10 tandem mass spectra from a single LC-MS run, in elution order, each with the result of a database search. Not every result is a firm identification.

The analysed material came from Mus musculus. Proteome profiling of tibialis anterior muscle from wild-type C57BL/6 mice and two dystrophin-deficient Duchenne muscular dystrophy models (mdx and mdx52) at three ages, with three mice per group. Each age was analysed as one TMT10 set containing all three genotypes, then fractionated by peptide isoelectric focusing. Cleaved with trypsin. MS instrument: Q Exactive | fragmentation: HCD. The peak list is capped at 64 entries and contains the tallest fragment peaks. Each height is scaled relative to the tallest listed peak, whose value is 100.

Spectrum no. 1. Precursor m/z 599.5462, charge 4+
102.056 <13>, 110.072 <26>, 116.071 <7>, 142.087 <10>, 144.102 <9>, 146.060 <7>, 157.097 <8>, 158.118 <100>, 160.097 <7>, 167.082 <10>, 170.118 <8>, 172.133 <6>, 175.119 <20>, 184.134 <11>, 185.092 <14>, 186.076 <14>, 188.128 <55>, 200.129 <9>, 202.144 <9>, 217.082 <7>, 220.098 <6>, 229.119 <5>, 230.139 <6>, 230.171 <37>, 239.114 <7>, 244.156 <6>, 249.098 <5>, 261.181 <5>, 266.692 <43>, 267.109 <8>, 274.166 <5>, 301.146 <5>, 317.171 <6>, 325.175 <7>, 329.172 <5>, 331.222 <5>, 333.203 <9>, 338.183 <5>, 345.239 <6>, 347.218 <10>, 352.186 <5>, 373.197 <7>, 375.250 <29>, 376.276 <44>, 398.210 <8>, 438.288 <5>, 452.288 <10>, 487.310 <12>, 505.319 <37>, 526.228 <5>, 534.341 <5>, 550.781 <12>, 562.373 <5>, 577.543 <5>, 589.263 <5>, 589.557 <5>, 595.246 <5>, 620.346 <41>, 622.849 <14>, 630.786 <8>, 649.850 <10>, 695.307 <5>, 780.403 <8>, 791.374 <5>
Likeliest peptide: VTHETSAHEGQTEAPSIDEK[TMT6plex], probability 0.85
Theoretical neutral mass: 2394.1502 Da | Bonds covered: 5 of 19 | Measured neutral mass: 2394.156 Da | Residues the ladder does not order: V1-H3, E4-Q11, T12-I17
Labelled peaks:
- 376.276: y1
- 620.346: y3
- 505.319: y2
- 230.171: whole tag
- 110.072: imm. H
- 102.056: imm. E
- 487.310: y2-H2O
- 630.786: b12-H2O++
- 244.156: y2-H2O++
- 695.307: b13-H2O++
- 338.183: b3
- 589.263: b11++

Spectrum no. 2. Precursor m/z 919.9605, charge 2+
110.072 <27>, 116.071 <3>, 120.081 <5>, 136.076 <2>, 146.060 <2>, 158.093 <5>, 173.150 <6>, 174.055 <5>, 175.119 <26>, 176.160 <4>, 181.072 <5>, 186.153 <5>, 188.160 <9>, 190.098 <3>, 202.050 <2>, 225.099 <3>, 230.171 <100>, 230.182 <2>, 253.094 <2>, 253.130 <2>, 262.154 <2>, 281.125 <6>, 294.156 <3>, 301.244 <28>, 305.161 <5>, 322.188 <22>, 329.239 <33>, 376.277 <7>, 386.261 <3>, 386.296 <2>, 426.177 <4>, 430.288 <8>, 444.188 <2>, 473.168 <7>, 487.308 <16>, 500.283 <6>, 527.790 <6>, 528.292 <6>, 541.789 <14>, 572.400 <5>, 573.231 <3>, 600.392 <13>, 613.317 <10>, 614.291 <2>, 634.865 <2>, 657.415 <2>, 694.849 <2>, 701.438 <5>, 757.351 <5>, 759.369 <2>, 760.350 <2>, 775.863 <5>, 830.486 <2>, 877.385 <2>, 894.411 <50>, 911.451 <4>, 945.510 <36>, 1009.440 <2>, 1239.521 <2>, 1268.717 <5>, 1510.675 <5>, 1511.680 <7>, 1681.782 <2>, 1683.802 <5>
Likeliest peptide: [TMT6plex]-VTGLTEDHE[Methyl]YEFR, probability 0.90
Theoretical neutral mass: 1837.9049 Da | Bonds covered: 12 of 12 | Organism: Mus musculus | Measured neutral mass: 1837.906 Da | Residues the ladder does not order: none
Labelled peaks:
- 230.171: whole tag
- 894.411: y6
- 945.510: b7
- 329.239: b1
- 301.244: a1
- 110.072: imm. H
- 175.119: y1
- 322.188: y2
- 487.308: b3
- 541.789: b8++
- 600.392: b4
- 613.317: b9++
- 430.288: b2
- 1511.680: y12 13C
- 281.125: internal-HE[Methyl]
- 701.438: b5
- 757.351: y5
- 572.400: a4
- 158.093: y1-NH3
- 305.161: y2-NH3
- 1510.675: y12
- 120.081: imm. F
- 426.177: internal-HE[Methyl]Y-H2O
- 911.451: prec-NH3++
- 573.231: internal-HE[Methyl]YE
- 225.099: internal-DH-CO
- 830.486: b6
- 694.849: b10++
- 136.076: imm. Y
- 614.291: y4
- 1239.521: y9
- 1009.440: y7
- 253.130: internal-HE[Methyl]-CO
- 759.369: b11++
- 444.188: internal-HE[Methyl]Y
- 877.385: y6-NH3
- 253.094: internal-DH

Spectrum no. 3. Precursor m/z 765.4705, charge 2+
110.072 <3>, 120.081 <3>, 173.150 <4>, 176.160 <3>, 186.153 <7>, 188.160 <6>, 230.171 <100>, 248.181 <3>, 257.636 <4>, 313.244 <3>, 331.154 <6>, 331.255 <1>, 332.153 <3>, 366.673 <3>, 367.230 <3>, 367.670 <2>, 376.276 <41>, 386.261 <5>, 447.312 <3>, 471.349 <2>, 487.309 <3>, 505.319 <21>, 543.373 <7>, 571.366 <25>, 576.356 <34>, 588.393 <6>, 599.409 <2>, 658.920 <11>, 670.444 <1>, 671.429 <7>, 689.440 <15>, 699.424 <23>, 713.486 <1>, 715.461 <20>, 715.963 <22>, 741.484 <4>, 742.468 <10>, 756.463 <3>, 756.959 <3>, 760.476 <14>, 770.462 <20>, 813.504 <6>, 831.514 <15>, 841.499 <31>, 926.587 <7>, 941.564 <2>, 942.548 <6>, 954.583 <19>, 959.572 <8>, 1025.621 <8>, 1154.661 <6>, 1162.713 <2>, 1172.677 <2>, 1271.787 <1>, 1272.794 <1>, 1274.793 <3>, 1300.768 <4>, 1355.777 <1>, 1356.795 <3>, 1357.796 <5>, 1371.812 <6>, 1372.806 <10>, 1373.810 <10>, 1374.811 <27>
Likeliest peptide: [TMT6plex]-LK[Succinyl]QAAIAEK[TMT6plex], probability 0.90
Theoretical neutral mass: 1528.9230 Da | Bonds covered: 7 of 8 | Organism: Mus musculus | Measured neutral mass: 1528.926 Da | Residues the ladder does not order: L1-K2
Labelled peaks:
- 230.171: whole tag
- 376.276: y1
- 576.356: y3
- 841.499: b5
- 571.366: b2
- 699.424: b3
- 505.319: y2
- 770.462: b4
- 954.583: b6
- 831.514: y6
- 689.440: y4
- 760.476: y5
- 742.468: y5-H2O
- 1025.621: b7
- 959.572: y7
- 671.429: a3
- 926.587: a6
- 543.373: a2
- 1154.661: b8
- 942.548: y7-NH3
- 813.504: y6-H2O
- 487.309: y2-H2O
- 756.959: prec-NH3++
- 756.463: prec-H2O++
- 941.564: y7-H2O

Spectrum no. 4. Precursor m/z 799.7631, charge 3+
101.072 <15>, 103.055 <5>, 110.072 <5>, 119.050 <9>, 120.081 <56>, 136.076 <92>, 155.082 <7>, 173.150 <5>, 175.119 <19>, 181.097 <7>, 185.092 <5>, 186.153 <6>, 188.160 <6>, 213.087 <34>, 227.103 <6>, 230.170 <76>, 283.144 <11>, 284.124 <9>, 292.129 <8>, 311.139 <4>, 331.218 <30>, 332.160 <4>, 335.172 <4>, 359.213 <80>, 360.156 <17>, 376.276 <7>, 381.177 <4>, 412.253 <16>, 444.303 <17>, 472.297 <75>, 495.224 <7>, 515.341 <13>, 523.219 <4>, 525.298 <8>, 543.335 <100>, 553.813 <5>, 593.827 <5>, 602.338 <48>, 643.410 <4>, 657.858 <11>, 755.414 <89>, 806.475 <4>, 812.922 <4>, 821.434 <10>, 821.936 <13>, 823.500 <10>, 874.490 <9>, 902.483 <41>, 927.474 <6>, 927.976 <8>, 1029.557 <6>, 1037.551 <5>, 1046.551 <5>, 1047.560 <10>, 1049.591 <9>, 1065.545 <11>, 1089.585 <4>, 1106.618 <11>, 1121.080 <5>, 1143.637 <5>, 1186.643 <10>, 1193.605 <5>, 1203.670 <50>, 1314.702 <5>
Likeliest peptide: [TMT6plex]-ELAPDFYQPGPEYQK[TMT6plex]R selected as M+1, probability 0.99
Theoretical neutral mass: 2395.2578 Da | Bonds covered: 11 of 15 | Organism: Mus musculus | Measured neutral mass: 2396.267 Da (M+1 peak) | Residues the ladder does not order: P4-D5, P11-E12, Y13-K15
Labelled peaks:
- 543.335: b3
- 136.076: imm. Y
- 755.414: b5
- 359.213: b1
- 230.170: whole tag
- 472.297: b2
- 120.081: imm. F
- 1203.670: y8
- 602.338: y8++
- 902.483: b6
- 213.087: internal-PD
- 331.218: a1
- 175.119: y1
- 360.156: internal-PDF
- 444.303: a2
- 412.253: y4++
- 101.072: imm. Q
- 515.341: a3
- 821.936: y11++ 13C
- 1106.618: y7
- 283.144: internal-FY-CO
- 657.858: y9-NH3++
- 1065.545: b7
- 821.434: y11++
- 823.500: y4
- 1186.643: y8-NH3
- 874.490: a6
- 1049.591: y6
- 284.124: internal-APD
- 927.976: y13++ 13C
- 292.129: internal-YQ
- 525.298: y6++
- 155.082: internal-PG
- 227.103: internal-PE
- 927.474: y13++
- 553.813: y7++
- 1037.551: a7
- 593.827: y8-NH3++
- 1193.605: b8
- 1314.702: y9-NH3
- 185.092: internal-PD-CO
- 523.219: internal-PDFY
- 812.922: y11-NH3++
- 311.139: internal-FY
- 806.475: y4-NH3
- 381.177: internal-PGPE
- 643.410: y3-NH3
- 1089.585: y7-NH3

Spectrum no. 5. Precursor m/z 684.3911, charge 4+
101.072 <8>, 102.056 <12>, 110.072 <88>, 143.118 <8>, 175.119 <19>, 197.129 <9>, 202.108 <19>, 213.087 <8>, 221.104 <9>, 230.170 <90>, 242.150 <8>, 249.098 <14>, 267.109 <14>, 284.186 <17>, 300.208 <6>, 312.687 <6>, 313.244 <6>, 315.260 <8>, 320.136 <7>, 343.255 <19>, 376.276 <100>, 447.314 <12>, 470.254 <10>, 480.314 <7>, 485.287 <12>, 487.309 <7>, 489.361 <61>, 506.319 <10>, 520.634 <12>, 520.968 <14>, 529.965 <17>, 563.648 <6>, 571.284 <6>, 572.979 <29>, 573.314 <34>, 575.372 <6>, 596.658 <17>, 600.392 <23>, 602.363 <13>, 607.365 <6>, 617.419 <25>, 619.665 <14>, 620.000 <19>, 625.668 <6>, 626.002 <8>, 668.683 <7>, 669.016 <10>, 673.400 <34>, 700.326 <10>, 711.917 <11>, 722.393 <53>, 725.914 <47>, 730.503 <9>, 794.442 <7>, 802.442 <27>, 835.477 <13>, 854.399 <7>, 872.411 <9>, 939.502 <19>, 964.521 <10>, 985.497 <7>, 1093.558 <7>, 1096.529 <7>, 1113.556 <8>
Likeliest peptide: [TMT6plex]-LYTDLEEK[TMT6plex]HEASELQIK[TMT6plex] selected as M+1, probability 0.99
Theoretical neutral mass: 2732.5205 Da | Bonds covered: 16 of 16 | Organism: Mus musculus | Measured neutral mass: 2733.535 Da (M+1 peak) | Residues the ladder does not order: none
Labelled peaks:
- 376.276: y1
- 230.170: whole tag
- 110.072: imm. H
- 489.361: y2
- 722.393: b4
- 725.914: b8++
- 573.314: b10+++ 13C
- 572.979: b10+++
- 617.419: y3
- 600.392: y3-NH3
- 343.255: b1
- 529.965: b9+++
- 596.658: b11+++
- 267.109: internal-HE
- 249.098: internal-HE-H2O
- 835.477: b5
- 102.056: imm. E
- 506.319: b2
- 964.521: b6
- 669.016: b13+++ 13C
- 730.503: y4
- 242.150: internal-LQ
- 101.072: imm. Q
- 315.260: a1
- 626.002: b12+++ 13C
- 668.683: b13+++
- 487.309: internal-EK[TMT6plex]
- 1093.558: b7
- 794.442: b9++
- 607.365: b3
- 625.668: b12+++

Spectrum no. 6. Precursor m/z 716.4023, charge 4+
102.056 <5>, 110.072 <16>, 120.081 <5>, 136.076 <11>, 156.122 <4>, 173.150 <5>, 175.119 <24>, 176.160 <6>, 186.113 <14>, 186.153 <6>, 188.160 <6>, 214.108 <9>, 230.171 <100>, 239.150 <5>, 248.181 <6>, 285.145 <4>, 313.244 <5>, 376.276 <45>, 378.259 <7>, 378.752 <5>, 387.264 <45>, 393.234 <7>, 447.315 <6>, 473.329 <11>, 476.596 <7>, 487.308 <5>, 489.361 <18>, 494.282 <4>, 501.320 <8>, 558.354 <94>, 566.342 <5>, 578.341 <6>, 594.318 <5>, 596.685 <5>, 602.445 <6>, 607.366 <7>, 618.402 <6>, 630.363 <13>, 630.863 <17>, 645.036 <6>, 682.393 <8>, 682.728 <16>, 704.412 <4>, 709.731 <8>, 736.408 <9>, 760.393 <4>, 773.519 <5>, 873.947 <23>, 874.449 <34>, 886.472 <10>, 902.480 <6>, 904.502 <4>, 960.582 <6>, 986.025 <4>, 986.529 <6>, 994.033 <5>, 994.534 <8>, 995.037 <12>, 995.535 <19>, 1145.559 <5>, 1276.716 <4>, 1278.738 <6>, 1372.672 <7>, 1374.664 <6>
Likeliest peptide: [TMT6plex]-YTLETRPNQEGIDVREELLK[TMT6plex] selected as M+1, probability 0.90
Theoretical neutral mass: 2860.5700 Da | Bonds covered: 8 of 19 | Organism: Mus musculus | Measured neutral mass: 2861.580 Da (M+1 peak) | Residues the ladder does not order: T5-D13, V14-E17
Labelled peaks:
- 230.171: whole tag
- 558.354: y7++
- 376.276: y1
- 874.449: b13++ 13C
- 873.947: b13++
- 489.361: y2
- 136.076: imm. Y
- 736.408: b4
- 393.234: b1
- 607.366: b3
- 602.445: y3
- 102.056: imm. E
- 594.318: b8-NH3++
- 494.282: b2

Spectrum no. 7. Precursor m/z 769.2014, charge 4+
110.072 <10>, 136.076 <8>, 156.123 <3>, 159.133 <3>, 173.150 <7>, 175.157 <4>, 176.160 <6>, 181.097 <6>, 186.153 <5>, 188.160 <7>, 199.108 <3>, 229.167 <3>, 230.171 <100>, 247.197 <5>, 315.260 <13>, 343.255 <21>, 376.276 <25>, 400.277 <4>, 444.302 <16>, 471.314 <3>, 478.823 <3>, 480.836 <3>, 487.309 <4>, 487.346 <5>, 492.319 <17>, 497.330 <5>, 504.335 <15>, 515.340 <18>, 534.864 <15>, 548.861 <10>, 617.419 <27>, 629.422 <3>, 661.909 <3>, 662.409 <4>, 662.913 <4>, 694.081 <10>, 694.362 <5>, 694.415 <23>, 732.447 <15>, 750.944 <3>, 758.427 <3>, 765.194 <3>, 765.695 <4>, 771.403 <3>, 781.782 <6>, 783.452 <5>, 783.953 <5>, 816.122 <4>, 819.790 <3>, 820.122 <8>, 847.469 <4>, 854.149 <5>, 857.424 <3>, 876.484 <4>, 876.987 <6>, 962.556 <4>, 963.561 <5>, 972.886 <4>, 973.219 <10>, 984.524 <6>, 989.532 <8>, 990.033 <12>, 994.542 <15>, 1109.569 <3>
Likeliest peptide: [TMT6plex]-LTAPK[TMT6plex]IPE[Methyl]GEK[TMT6plex]VDFDDIQK[TMT6plex], probability 0.60; else [TMT6plex]-LTAPK[TMT6plex]IPEGE[Methyl]K[TMT6plex]VDFDDIQK[TMT6plex], probability 0.05
The site of the modification is ambiguous.
Measured neutral mass: 3072.776 Da
Labelled peaks (first sequence):
- 230.171: whole tag
- 617.419: y3
- 376.276: y1
- 343.255: b1
- 515.340: b3
- 444.302: b2
- 994.542: y6
- 504.335: y2
- 732.447: y4
- 315.260: a1
- 876.987: y11++ 13C
- 783.953: y9++ 13C
- 783.452: y9++
- 497.330: b3-H2O
- 487.346: a3
- 487.309: y2-NH3
- 876.484: y11++
- 847.469: y5
- 1109.569: y7

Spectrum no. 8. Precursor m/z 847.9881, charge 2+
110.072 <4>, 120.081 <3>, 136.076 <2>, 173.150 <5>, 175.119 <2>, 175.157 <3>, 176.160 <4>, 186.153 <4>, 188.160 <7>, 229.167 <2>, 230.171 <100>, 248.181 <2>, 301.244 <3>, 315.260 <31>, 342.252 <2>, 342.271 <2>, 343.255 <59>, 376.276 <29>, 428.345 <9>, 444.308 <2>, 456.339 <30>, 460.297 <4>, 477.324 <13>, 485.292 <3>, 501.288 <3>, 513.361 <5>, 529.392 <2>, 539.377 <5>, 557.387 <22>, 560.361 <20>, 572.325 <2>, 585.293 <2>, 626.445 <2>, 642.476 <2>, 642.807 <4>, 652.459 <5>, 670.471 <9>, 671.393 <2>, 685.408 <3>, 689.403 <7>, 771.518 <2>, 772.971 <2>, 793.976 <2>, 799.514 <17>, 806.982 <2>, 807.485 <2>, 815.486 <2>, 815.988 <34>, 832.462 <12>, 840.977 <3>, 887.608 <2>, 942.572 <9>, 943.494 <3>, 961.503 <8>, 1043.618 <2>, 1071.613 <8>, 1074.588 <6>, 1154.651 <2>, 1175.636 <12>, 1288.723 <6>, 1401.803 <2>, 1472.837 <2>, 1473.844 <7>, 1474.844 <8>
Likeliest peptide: [TMT6plex]-LITLEE[Methyl]EM[Oxidation]TK[TMT6plex], probability 0.85
Theoretical neutral mass: 1693.9578 Da | Bonds covered: 9 of 9 | Organism: Mus musculus | Measured neutral mass: 1693.962 Da | Residues the ladder does not order: none
Labelled peaks:
- 230.171: whole tag
- 343.255: b1
- 815.988: prec-CH4SO++
- 315.260: a1
- 456.339: b2
- 376.276: y1
- 557.387: b3
- 560.361: y3-CH4SO
- 799.514: b5
- 477.324: y2
- 832.462: y5-CH4SO
- 1175.636: y8-CH4SO
- 428.345: a2
- 942.572: b6
- 670.471: b4
- 1071.613: b7
- 961.503: y6-CH4SO
- 689.403: y4-CH4SO
- 1074.588: y7-CH4SO
- 1288.723: y9-CH4SO
- 652.459: b4-H2O
- 539.377: b3-H2O
- 460.297: y2-NH3
- 642.476: a4
- 771.518: a5
- 1154.651: b8-CH4SO
- 529.392: a3
- 1043.618: a7

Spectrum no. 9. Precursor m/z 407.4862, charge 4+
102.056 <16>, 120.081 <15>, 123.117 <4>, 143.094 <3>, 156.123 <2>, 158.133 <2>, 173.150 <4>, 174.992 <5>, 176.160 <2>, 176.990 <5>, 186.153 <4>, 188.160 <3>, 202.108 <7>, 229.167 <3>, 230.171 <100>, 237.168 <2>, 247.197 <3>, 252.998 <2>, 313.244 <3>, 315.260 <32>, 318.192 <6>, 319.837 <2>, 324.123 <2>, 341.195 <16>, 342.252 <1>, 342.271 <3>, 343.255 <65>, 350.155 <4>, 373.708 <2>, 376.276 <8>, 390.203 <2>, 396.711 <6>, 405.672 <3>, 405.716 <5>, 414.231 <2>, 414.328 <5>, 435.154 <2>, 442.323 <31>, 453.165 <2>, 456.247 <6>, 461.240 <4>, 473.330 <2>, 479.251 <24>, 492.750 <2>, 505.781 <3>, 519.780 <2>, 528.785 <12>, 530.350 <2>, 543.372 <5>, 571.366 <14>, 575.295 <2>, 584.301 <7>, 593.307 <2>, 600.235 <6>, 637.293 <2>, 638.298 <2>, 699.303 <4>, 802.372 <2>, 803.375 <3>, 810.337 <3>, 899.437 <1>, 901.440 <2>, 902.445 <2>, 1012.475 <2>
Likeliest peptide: [TMT6plex]-IVEVFEIGPK[TMT6plex] with a calcium ion in place of two protons (+37.947 Da); the site is not settled, probability 0.90
Organism: Mus musculus | Measured neutral mass: 1625.916 Da
Labelled peaks:
- 230.171: whole tag
- 343.255: b1
- 315.260: a1
- 442.323: b2
- 479.251: y6++
- 102.056: imm. E
- 120.081: imm. F
- 571.366: b3
- 528.785: y7++
- 376.276: y1
- 584.301: y8-H2O++
- 396.711: y5-H2O++
- 405.716: y5++
- 414.328: a2
- 543.372: a3
- 473.330: y2
- 435.154: internal-E[Cation:Ca]IGP
- 593.307: y8++
- 519.780: y7-H2O++
- 530.350: y3
- 237.168: y2++

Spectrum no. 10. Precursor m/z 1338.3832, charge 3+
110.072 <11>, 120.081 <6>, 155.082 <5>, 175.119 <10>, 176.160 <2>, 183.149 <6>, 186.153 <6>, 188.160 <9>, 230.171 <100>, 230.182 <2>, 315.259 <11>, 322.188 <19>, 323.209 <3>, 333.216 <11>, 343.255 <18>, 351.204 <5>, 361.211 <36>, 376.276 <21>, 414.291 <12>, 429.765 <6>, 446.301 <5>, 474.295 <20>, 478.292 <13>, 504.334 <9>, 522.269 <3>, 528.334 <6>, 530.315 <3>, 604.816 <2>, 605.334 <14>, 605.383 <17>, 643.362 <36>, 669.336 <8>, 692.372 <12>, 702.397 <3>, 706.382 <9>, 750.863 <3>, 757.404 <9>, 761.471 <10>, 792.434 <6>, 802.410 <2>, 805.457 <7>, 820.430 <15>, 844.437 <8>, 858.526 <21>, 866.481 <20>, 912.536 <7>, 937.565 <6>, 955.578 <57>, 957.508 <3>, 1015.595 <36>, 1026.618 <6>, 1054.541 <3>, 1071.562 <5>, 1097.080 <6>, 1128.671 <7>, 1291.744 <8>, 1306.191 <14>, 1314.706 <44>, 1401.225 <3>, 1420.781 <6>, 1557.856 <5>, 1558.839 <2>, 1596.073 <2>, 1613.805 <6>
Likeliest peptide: [TMT6plex]-MIMTNPIATGK[TMT6plex]DPTFDTITYEWAPPGVTQK[TMT6plex] selected as M+2, probability 0.90
Theoretical neutral mass: 4010.1142 Da | Bonds covered: 13 of 29 | Organism: Mus musculus | Measured neutral mass: 4012.128 Da (M+2 peak) | Residues the ladder does not order: P6-D12, P13-W22, G26-V27
Labelled peaks:
- 230.171: whole tag
- 955.578: y7
- 361.211: b1
- 376.276: y1
- 858.526: y6
- 866.481: b12++
- 474.295: b2
- 605.383: y3
- 820.430: b5
- 605.334: b3
- 478.292: y7++
- 333.216: a1
- 761.471: y5
- 504.334: y2
- 706.382: b4
- 120.081: imm. F
- 429.765: y6++
- 1026.618: y8
- 937.565: y7-H2O
- 792.434: a5
- 351.204: internal-PPGV
- 446.301: a2
- 530.315: internal-GK[TMT6plex]D
- 802.410: b5-H2O